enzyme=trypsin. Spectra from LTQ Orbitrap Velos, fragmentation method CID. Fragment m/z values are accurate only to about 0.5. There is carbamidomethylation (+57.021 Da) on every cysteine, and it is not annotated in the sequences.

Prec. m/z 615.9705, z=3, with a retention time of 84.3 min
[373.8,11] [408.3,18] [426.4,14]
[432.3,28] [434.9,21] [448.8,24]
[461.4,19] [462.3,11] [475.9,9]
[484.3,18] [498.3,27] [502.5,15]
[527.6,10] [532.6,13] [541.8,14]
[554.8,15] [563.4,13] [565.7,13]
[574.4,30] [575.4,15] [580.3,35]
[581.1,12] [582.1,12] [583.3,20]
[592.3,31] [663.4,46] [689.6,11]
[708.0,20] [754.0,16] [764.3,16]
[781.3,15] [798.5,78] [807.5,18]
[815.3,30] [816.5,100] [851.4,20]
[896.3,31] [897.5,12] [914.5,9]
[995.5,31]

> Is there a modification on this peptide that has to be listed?
None to report.

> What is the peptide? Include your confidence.
#1 DVGCTHLIVSTACGSLR (prob. 0.99)

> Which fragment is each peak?
432.3 = y4, 592.3 = y5 +C, 663.4 = y6 +A, 764.3 = y7 +T, 851.4 = y8 +S, 426.4 = y8^2, 475.9 = y9^2 +V, 816.5 = y15^2, 896.3 = b8, 448.8 = b8^2, 995.5 = b9 +V, 498.3 = b9^2, 541.8 = b10^2 +S, 807.5 = y15-H2O^2, 583.3 = b11-H2O^2, 708.0 = y13^2 or b13^2, 897.5 = b8 iso1

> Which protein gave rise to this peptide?
S-methyl-5'-thioadenosine phosphorylase (Mtap, Q9V813), residues 89 to 105.